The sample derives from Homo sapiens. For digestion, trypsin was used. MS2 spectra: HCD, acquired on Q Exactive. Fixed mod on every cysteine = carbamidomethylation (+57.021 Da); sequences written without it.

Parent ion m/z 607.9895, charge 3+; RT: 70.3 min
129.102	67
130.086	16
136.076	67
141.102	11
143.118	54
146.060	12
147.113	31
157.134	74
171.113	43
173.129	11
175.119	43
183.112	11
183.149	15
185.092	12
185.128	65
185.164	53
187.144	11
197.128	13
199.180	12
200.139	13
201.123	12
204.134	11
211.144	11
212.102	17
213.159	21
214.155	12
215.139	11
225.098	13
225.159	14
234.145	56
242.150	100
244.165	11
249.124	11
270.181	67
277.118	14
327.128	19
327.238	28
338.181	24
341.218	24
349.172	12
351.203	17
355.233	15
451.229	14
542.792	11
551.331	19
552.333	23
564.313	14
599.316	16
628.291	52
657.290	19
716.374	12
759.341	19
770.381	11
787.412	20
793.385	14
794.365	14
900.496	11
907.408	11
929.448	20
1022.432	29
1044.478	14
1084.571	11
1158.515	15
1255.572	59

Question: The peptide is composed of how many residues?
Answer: Peptide length = 17 residues.

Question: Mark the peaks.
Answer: 129.102: y1-H2O; 130.086: y1-NH3; 147.113: y1; 157.134: a2; 185.128: b2; 214.155: a3; 234.145: y2; 242.150: b3; 270.181: int GIV; 327.128: int PND; 327.238: a4; 341.218: int AGIV; 349.172: y3; 355.233: b4; 599.316: y5; 628.291: y11++; 759.341: y6; 929.448: y8; 1044.478: y9; 1158.515: y10; 1255.572: y11

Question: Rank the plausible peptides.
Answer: LAGIVIPNDGLCHLDSK [almost certain, 99%]

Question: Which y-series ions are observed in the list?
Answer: y1, y2, y3, y5, y6, y8, y9, y10 and y11.

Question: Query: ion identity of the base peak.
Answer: The annotation at m/z 242.150 is b3, which stands for the first 3 residues (LAG), charge 1+.

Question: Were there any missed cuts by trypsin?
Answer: It has none.